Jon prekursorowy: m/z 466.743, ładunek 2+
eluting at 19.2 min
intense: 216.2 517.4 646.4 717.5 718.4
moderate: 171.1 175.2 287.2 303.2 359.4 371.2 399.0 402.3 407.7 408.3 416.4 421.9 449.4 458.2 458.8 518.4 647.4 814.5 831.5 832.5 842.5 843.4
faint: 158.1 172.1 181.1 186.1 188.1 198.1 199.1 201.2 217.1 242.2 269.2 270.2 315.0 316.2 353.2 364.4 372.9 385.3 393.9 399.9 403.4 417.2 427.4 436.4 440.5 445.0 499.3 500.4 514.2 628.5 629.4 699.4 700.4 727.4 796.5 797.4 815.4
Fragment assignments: 175.2: y1 | 303.2: y2 | 416.4: y3 | 517.4: y4 | 646.4: y5 | 717.5: y6 | 359.4: y6++ | 216.2: b2 | 287.2: b3 | 158.1: y1-NH3 | 628.5: y5-H2O | 699.4: y6-H2O | 700.4: y6-NH3 | 198.1: b2-H2O | 199.1: b2-NH3 | 269.2: b3-H2O | 270.2: b3-NH3 | 188.1: a2 | 518.4: y4 isotope | 647.4: y5 isotope | 718.4: y6 isotope
Best hit: SQAETLQR (99%)
Chemical formula: C37H65N13O15
Bonds covered: 6 of 7
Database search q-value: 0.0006
Measured neutral mass: 931.471 Da
Stretches of unproven order: S1-Q2

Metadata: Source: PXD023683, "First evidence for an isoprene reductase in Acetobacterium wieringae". The digest was prepared with trypsin. Mass spectrometer: Orbitrap Fusion Lumos. Fragmentation method: HCD. Fragment m/z values are accurate only to about 0.5.